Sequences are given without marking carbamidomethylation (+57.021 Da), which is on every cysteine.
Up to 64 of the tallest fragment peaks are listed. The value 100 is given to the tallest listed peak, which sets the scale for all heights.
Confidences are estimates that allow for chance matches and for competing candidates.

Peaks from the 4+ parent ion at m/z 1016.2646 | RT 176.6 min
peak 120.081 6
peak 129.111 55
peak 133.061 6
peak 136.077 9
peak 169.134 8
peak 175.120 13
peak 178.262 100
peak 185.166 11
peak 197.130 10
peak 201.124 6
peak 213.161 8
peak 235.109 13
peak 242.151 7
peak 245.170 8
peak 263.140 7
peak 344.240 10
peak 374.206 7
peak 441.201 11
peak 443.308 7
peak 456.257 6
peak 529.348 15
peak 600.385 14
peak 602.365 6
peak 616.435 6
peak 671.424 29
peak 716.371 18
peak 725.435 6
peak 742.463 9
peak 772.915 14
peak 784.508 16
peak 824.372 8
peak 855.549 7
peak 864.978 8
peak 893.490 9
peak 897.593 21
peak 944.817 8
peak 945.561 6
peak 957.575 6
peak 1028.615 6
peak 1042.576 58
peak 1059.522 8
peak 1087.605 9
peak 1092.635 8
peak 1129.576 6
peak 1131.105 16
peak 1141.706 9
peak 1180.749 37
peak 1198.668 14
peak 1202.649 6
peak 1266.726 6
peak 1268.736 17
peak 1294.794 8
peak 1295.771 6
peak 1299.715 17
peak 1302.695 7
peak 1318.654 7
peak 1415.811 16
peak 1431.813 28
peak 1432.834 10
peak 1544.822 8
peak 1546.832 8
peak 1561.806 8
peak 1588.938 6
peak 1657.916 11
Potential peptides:
1) YAVEGTDFDLGHGDVAIAAITSCTNTSNPSVLIAAGLLAR with an M+1 precursor 50%
2) YAVEGTDFDLGHGDVAIAAITSCTN[Deamidated]TSNPSVLIAAGLLAR 20%
3) YAVEGTDFDLGHGDVAIAAITSCTNTSN[Deamidated]PSVLIAAGLLAR 15%
Protein match: Aconitate hydratase (acnA, Q2K397)
Assigned peaks (first sequence):
imm F 120.081
imm Y 136.077
y1+ 175.120
b2+ 235.109
AGL internal 242.151
y5+ 529.348
y6+ 600.385
y7+ 671.424
y8+ 784.508
b16++ 824.372
y9+ 897.593
y12+ 1180.749
y24-H2O++ 1198.668
y13+ 1294.794

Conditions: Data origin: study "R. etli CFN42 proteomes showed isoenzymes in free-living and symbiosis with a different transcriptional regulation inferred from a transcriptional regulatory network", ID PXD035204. The sample was sourced from Rhizobium etli CFN 42. Experimental condition: strain: CFN42; material: bacteroids from root nodules; setting: symbiosis with Phaseolus vulgaris; time: 18 days post-inoculation. Digestion of the proteins employed trypsin. Instrument used: LTQ. Fragmentation used: HCD.